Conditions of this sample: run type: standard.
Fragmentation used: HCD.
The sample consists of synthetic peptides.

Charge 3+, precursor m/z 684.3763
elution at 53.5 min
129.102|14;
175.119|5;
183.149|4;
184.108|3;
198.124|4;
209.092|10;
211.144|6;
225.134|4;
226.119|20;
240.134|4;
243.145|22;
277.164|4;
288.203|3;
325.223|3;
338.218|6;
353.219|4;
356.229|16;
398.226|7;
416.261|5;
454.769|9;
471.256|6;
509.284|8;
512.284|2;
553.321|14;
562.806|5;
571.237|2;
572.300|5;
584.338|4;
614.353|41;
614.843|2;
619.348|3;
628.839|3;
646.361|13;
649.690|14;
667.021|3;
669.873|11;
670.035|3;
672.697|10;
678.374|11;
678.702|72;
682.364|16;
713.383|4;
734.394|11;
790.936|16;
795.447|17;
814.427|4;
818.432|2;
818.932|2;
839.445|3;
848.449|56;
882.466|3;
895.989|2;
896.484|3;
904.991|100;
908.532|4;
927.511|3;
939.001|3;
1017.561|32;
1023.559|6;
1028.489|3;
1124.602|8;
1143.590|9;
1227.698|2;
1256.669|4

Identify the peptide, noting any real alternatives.
#1 NKLDLETLTDILEHQIR (very high, 99%)

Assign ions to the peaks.
175.119 y1
288.203 y2
416.261 y3
553.321 y4
277.164 y4^2+
682.364 y5
795.447 y6
398.226 y6^2+
908.532 y7
454.769 y7^2+
1023.559 y8
512.284 y8^2+
1124.602 y9
562.806 y9^2+
619.348 y10^2+
669.873 y11^2+
734.394 y12^2+
790.936 y13^2+
848.449 y14^2+
904.991 y15^2+
646.361 y16^3+
243.145 b2
356.229 b3
471.256 b4
584.338 b5
713.383 b6
814.427 b7
927.511 b8
1143.590 b10
572.300 b10^2+
1256.669 b11
628.839 b11^2+
818.432 b14^2+
882.466 b15^2+
939.001 b16^2+
839.445 y14-H2O^2+
895.989 y15-H2O^2+
896.484 y15-NH3^2+
225.134 b2-H2O
226.119 b2-NH3
338.218 b3-H2O
678.374 precursor-H2O^3+
678.702 precursor-NH3^3+
818.932 b14^2+ M+1